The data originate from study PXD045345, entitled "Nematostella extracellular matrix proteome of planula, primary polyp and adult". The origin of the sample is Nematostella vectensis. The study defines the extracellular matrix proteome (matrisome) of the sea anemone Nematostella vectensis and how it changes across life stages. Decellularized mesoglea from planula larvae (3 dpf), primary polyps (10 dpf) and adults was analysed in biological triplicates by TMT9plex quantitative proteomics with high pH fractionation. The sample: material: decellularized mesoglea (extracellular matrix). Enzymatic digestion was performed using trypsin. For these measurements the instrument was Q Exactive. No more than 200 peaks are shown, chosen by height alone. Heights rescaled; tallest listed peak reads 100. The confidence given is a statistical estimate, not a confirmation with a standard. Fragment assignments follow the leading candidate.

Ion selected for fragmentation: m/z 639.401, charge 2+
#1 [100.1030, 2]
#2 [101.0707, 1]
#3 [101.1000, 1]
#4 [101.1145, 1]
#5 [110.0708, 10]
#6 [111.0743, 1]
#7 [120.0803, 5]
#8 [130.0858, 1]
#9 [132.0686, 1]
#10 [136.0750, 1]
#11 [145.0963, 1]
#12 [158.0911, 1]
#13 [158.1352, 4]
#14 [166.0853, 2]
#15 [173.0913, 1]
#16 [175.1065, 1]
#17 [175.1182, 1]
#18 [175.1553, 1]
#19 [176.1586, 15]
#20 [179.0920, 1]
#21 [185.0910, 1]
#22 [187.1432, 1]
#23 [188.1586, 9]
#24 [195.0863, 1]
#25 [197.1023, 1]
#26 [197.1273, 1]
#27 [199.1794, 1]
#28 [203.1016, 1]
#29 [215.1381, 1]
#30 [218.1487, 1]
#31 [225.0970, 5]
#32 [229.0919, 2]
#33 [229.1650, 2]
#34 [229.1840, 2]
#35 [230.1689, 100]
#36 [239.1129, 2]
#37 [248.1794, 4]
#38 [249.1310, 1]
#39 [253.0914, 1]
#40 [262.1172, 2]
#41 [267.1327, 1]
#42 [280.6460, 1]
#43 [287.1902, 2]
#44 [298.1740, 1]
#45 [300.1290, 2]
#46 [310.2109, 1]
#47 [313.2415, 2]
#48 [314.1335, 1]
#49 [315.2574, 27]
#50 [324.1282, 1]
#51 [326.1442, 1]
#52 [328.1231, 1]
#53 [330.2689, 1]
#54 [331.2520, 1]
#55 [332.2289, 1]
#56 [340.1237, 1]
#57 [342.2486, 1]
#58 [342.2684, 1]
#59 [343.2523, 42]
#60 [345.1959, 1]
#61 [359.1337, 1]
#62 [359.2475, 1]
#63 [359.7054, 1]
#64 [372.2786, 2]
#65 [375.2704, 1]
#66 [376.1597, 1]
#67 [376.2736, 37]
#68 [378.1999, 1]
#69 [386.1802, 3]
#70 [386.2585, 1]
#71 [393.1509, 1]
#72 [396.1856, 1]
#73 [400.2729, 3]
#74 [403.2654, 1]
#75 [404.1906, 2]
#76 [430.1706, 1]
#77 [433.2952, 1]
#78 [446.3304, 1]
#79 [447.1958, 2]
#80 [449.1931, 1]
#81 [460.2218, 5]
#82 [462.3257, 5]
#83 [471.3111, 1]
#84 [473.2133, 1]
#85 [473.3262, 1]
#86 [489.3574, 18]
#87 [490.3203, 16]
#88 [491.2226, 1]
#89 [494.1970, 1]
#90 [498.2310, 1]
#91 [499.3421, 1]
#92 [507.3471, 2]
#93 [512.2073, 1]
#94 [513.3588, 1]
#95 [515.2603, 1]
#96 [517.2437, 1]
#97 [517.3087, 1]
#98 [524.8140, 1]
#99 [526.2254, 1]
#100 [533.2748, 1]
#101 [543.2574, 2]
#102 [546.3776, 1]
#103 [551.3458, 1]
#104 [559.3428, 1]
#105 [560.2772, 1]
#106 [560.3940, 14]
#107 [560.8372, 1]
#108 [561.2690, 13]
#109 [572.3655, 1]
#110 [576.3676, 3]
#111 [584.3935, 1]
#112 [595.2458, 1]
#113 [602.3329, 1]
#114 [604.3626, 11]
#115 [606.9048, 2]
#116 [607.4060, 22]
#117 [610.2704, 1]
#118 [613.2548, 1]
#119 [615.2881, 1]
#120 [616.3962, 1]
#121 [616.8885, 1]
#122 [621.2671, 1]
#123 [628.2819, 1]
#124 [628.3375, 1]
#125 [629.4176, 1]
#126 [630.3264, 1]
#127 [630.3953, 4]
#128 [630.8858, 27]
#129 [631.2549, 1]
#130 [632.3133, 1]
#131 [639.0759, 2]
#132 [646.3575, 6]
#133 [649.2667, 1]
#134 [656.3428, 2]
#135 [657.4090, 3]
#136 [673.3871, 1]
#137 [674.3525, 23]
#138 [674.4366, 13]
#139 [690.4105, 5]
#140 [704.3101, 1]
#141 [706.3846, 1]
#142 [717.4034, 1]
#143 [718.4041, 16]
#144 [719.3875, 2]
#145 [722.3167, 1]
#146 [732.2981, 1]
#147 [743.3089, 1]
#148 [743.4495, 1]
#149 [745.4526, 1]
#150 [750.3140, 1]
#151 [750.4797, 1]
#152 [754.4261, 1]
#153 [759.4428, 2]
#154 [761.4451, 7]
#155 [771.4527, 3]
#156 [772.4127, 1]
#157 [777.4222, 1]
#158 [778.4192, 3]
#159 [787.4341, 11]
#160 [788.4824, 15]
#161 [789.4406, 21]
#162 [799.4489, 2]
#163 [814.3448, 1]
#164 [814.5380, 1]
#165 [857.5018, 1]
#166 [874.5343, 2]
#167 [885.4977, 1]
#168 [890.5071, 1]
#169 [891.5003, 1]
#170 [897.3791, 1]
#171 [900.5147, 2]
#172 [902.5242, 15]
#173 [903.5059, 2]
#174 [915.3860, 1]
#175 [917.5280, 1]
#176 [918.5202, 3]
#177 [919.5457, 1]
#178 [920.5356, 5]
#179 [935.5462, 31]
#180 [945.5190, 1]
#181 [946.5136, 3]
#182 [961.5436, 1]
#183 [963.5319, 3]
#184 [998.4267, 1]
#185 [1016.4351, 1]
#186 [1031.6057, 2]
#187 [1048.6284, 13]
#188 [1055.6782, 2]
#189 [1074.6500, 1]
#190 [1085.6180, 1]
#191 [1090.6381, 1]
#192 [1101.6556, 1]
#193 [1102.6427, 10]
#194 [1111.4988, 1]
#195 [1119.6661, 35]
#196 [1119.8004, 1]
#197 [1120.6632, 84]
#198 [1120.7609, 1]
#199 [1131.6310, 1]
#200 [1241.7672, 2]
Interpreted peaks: 376.2736 y1 +K(+229.16), 489.3574 y2 +L, 560.3940 y3 +A, 674.4366 y4 +N, 788.4824 y5 +N, 935.5462 y6 +F, 343.2523 b1 +(+229.16)-L, 490.3203 b2 +F, 604.3626 b3 +N, 718.4041 b4 +N, 789.4406 b5 +A, 902.5242 b6 +L, 359.2475 y1-NH3, 657.4090 y4-NH3, 771.4527 y5-NH3, 918.5202 y6-NH3, 772.4127 b5-NH3, 885.4977 b6-NH3, 315.2574 a1, 462.3257 a2, 576.3676 a3, 690.4105 a4, 761.4451 a5, 874.5343 a6, 630.3953 precursor-H2O 2+, 630.8858 precursor-NH3 2+, 229.0919 int. NN, 262.1172 int. FN, 300.1290 int. NNA, 376.1597 int. FNN, 447.1958 int. FNNA, 120.0803 F immonium, 230.1689 tag ion
Sequence: (+229.16)-LFNNALK(+229.16) [99%]
Mods: a TMT 6/10/11-plex tag on the N-terminus and a TMT 6/10/11-plex tag on K7
Theoretical neutral mass: 1276.7909 Da
Explained intensity: 51%
Bond coverage: 6 of 6
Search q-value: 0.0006